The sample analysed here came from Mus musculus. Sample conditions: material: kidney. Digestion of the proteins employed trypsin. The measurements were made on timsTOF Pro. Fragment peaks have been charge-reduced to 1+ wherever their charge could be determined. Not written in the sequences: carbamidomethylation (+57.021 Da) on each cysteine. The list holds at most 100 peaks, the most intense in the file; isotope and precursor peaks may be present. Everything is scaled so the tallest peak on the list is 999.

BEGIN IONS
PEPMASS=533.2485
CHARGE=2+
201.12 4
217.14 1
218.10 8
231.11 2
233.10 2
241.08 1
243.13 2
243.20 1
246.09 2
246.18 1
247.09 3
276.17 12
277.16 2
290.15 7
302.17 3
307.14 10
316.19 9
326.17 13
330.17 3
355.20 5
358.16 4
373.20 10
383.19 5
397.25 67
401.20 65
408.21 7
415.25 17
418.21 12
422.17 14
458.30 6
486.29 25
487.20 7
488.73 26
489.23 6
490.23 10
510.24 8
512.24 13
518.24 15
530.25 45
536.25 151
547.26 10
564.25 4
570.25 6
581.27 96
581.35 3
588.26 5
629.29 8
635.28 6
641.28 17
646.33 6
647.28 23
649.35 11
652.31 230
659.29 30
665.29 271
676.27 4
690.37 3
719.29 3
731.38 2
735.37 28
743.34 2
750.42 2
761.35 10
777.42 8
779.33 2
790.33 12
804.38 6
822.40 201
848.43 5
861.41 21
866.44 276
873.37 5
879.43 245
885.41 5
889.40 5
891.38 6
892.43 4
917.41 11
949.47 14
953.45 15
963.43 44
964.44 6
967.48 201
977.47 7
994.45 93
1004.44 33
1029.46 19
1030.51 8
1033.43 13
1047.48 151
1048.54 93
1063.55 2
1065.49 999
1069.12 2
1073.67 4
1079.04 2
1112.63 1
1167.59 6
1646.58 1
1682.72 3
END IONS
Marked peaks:
276.17 y2 +TR
536.25 y4 +EM
665.29 y5 +E
879.43 y6 +K(hib)
994.45 y7 +D
401.20 b3 +ADK(hib)
530.25 b4 +E
659.29 b5 +E
790.33 b6 +M
891.38 b7 +T
518.24 y4-H2O
647.28 y5-H2O
861.41 y6-H2O
488.73 y7-H2O++
383.19 b3-H2O
512.24 b4-H2O
641.28 b5-H2O
873.37 b7-H2O
373.20 a3
1065.49 p
489.23 y7-H2O++ M+1
Match: ADK(hib)EEMTR
Estimated probability: 90%
Monoisotopic mass: 1064.4808 Da
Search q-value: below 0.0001
Taxon: Mus musculus
Order not fixed by the main ion series: none